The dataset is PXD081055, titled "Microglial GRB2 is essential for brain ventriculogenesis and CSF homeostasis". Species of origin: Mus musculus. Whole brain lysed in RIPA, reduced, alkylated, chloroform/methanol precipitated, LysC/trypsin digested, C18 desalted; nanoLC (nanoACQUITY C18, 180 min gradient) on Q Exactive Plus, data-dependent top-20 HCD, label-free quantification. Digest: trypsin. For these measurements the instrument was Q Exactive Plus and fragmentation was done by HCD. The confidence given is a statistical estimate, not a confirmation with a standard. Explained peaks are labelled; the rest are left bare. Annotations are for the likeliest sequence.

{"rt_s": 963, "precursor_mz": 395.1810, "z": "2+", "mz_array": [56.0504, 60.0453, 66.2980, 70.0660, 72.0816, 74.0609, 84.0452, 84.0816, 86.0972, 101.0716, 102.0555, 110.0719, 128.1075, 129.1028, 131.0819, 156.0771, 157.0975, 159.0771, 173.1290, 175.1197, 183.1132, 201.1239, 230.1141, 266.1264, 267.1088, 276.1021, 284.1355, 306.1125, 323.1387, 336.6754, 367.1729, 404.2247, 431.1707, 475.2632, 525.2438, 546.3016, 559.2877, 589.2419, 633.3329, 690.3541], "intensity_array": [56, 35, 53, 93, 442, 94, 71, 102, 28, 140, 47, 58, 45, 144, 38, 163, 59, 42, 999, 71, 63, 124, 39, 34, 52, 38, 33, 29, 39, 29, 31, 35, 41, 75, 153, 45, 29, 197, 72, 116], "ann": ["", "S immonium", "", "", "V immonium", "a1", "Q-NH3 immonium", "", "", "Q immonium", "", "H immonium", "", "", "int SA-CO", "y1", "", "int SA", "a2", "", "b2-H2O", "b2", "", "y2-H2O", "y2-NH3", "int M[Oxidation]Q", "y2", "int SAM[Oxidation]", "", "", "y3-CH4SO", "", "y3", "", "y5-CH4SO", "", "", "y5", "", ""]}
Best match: TVSAM[Oxidation]QH
Assignment confidence: 98%
Chemical formula: C31H52N10O12S | Theoretical neutral mass: 788.3487 Da | Error: -1.6 ppm | Intensity explained: 71% | Backbone bonds with an ion: 4 of 6 | Observed mass: 788.347 Da | Peptide ends: one end was not made by the enzyme